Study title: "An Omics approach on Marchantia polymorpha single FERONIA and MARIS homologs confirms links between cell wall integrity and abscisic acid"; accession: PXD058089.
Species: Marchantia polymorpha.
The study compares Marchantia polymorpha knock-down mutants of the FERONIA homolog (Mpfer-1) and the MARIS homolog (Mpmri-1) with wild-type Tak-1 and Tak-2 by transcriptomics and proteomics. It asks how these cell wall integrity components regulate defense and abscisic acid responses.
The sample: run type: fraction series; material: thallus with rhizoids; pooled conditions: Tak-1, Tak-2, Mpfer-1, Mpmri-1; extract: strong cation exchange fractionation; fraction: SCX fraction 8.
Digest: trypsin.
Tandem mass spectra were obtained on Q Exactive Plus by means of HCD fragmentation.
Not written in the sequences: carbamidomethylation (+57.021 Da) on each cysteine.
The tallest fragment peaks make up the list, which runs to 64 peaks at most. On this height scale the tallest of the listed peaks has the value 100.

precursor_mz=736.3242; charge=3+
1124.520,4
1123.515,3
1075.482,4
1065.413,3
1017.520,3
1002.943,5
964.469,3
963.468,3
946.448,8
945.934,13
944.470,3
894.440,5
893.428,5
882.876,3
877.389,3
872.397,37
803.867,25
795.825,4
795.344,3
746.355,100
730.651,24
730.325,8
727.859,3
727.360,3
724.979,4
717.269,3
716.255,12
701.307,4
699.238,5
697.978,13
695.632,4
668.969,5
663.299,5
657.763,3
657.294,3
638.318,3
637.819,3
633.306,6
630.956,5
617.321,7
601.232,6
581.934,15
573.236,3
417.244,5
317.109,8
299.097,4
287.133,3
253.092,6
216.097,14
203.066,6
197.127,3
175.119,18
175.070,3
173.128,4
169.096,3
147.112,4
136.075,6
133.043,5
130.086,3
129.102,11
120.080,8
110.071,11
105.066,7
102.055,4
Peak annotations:
102.06  imm(E)
110.07  imm(H)
120.08  imm(F)
175.07  a2
175.12  y1
203.07  b2
253.09  internal HD
287.13  y2-17
299.10  b3-18
317.11  b3
417.24  y3
573.24  a5
601.23  b5
617.32  y5
630.96  y15^3
633.31  y10^2
657.76  b11^2
668.97  y16^3
697.98  y17^3
699.24  b6-17
716.26  b6
730.33  prec-18^3
730.65  prec-17^3
746.36  y6
795.34  y13-17^2
795.83  b13^2
803.87  y13^2
872.40  y14^2
893.43  y7
945.93  y15^2
1002.94  y16^2
Best candidate: DSNFHDPERESFEAELER
Estimated confidence: very strong
Calculated monoisotopic mass: 2205.9563 Da; Intensity explained: 70%; Bond coverage: 12 of 17; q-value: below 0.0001; Precursor neutral mass: 2205.951 Da